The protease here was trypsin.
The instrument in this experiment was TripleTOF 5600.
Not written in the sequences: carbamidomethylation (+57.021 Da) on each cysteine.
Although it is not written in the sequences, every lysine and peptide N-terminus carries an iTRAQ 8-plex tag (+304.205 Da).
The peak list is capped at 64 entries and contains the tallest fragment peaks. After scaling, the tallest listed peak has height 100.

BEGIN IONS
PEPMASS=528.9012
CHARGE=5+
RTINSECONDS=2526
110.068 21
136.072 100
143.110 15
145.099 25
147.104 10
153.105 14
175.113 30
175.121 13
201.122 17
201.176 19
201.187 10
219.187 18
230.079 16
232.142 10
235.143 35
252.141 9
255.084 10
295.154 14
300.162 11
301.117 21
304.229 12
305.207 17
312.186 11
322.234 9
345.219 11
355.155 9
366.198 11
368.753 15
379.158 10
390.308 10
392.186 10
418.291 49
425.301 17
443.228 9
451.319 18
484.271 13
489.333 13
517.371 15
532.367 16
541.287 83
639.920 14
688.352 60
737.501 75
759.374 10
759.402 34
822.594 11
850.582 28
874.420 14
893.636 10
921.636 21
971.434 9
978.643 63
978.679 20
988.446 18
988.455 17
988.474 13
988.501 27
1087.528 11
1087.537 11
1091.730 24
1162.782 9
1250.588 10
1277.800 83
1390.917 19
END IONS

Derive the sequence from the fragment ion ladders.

In neutral form, the 5+ precursor at m/z 528.9012 has a mass of 2639.470 Da.

The y-ion series, read from the C-terminus, with a start of 19.018 (water plus a proton):
y1 175.121: +156.103 = R
y ion 484.271: +309.150 = unidentified residues
y ion 541.287: +57.016 = G
y ion 688.352: +147.065 = F
y ion 759.402: +71.050 = A
y ion 874.420: +115.018 = D
y ion 988.455: +114.035 = N
y ion 1087.528: +99.073 = V
y ion 1250.588: +163.060 = Y
Step from the final y ion to the whole peptide (MH+): 1389.89 = unidentified residues

The b series is read from the N-terminus and starts from a proton (1.007):
b1 737.501: +736.494 = K(+304.21) with the terminal +304.21
b2 850.582: +113.081 = L/I
b3 921.636: +71.054 = A
b4 978.643: +57.007 = G
b5 1091.730: +113.087 = L/I
b6 1162.782: +71.052 = A
b7 1277.800: +115.018 = D

b 1277.800 plus y 1250.588 differs from the neutral mass plus two protons by 113.10 = L/I

The steps fix KLAGLADLYVNDAFG{309.150}R, where a mass stands for residues that they leave open. Each L may be isoleucine.

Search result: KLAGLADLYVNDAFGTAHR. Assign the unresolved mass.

- TAH: calculated 309.144, observed 309.150
The whole peptide comes to 2639.464 Da, against 2639.470 measured.

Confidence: 0.99
Matched peaks: y5 = 541.29; b7 = 1277.80; b1 = 737.50; b4 = 978.64; y6 = 688.35; y7 = 759.40; b2 = 850.58; b5 = 1091.73; b3 = 921.64; y9 = 988.46; ND internal = 230.08; y2-NH3 = 295.15; y8 = 874.42; y1 = 175.12; y4 = 484.27; a2 = 822.59; y10 = 1087.53; a3 = 893.64; y11 = 1250.59; b6 = 1162.78; y9-NH3 = 971.43